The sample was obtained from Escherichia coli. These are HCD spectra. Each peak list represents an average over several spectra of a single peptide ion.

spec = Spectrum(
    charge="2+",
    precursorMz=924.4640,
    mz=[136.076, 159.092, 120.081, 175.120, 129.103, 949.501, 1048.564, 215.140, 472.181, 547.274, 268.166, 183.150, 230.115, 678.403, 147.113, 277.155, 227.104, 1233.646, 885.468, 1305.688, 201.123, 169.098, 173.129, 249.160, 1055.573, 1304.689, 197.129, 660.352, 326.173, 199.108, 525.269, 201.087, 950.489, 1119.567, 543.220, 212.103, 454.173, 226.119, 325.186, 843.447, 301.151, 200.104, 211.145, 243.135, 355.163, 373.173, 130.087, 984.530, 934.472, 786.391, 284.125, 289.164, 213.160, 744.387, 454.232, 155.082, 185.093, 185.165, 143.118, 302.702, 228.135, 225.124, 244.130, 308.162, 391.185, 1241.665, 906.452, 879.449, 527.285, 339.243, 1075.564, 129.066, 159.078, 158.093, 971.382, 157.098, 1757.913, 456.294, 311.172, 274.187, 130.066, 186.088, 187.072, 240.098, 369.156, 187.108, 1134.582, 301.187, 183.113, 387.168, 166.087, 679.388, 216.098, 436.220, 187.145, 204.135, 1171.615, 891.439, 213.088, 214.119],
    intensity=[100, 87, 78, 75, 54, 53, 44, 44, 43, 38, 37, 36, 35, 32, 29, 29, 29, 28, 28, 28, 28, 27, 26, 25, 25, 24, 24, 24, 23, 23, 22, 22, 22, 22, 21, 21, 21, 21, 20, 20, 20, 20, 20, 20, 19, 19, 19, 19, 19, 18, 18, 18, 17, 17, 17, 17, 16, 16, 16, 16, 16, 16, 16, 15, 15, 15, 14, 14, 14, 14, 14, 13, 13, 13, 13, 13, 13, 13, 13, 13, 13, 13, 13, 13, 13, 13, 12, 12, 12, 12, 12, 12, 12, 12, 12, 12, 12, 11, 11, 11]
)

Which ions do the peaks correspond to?
147.113 [y1 +K]; 391.185 [y3 +ED]; 547.274 [y5 +GV]; 660.352 [y6 +L]; 949.501 [y9 +AM(+15.99)A]; 1048.564 [y10 +V]; 1119.567 [y11 +A]; 1305.688 [y12 +W]; 243.135 [b2 +EL]; 129.103 [y1-H2O]; 130.087 [y1-NH3]; 244.130 [y2-H2O]; 373.173 [y3-H2O]; 885.468 [y9-CH4SO]; 984.530 [y10-CH4SO]; 1055.573 [y11-CH4SO]; 1241.665 [y12-CH4SO]; 744.387 [y14-NH3++]; 225.124 [b2-H2O]; 326.173 [b3-H2O]; 454.232 [b4-H2O]; 525.269 [b5-H2O]; 215.140 [a2]; 301.151 [int TQA]; 159.092 [imm. W]; 950.489 [y9 13C]

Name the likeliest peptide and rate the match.
ELTQAWAVAM(+15.99)ALGVEDK
Reliability: 0.99